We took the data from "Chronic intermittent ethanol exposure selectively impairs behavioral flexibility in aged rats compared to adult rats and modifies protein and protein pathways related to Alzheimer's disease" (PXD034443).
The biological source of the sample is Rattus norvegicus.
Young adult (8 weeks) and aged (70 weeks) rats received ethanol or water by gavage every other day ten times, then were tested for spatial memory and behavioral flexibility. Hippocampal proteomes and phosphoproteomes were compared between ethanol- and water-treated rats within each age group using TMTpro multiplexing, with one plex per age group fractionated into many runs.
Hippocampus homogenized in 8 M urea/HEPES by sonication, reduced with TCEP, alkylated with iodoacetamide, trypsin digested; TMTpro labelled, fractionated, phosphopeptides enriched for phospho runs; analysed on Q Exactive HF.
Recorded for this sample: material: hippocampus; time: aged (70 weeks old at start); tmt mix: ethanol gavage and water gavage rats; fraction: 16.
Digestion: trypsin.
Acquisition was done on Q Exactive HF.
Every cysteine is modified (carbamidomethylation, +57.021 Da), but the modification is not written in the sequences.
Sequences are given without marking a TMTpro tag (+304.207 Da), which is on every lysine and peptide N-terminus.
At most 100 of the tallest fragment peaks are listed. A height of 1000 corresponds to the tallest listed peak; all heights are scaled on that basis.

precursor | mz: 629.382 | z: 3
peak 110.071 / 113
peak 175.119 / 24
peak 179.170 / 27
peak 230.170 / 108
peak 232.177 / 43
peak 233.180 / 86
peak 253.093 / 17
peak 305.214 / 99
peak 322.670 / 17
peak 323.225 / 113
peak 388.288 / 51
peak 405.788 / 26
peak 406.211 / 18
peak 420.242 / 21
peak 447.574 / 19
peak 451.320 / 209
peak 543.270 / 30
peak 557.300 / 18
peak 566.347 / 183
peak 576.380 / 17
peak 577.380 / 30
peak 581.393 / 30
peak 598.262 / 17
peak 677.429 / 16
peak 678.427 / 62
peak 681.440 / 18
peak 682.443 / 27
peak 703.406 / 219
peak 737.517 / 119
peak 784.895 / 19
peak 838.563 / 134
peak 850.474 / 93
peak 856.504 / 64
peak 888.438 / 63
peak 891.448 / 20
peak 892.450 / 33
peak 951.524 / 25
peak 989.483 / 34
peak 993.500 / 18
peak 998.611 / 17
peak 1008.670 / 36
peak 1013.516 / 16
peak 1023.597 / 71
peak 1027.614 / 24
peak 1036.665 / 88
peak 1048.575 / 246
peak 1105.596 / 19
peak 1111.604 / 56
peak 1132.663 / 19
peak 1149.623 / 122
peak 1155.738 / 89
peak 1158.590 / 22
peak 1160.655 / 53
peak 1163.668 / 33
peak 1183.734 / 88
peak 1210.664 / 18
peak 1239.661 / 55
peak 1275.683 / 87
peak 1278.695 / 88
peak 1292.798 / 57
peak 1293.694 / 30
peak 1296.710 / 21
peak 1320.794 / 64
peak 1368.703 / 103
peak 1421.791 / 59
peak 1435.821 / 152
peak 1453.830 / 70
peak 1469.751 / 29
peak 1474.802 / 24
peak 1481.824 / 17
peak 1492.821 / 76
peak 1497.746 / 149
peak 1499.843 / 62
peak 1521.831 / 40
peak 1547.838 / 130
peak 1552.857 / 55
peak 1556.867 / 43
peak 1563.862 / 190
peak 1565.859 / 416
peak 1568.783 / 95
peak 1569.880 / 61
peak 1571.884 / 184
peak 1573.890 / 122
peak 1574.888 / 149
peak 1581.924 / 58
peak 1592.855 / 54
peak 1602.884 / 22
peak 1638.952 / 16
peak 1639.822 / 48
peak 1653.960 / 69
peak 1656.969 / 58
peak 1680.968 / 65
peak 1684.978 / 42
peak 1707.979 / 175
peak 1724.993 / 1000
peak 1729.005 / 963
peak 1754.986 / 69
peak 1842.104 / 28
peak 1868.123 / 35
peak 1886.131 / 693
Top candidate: KTPTFHDK
Probability: 99%
Mods: only the fixed ones; Molecular formula: C68[13C]21H143N15[15N]6O22; Theoretical neutral mass: 1885.1243 Da; Bond coverage: 7 of 7; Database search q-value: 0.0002; Observed mass: 1885.124 Da
Fragment annotation: immonium H 110.071, whole tag 305.214, y1 451.320, y2 566.347, y3 703.406, b1 737.517, b2 838.563, y4 850.474, y5 951.524, a4 1008.670, b4 1036.665, y6 1048.575, y7 1149.623, a5 1155.738, b5 1183.734, a6 1292.798, b6 1320.794, b7 1435.821, p 1886.131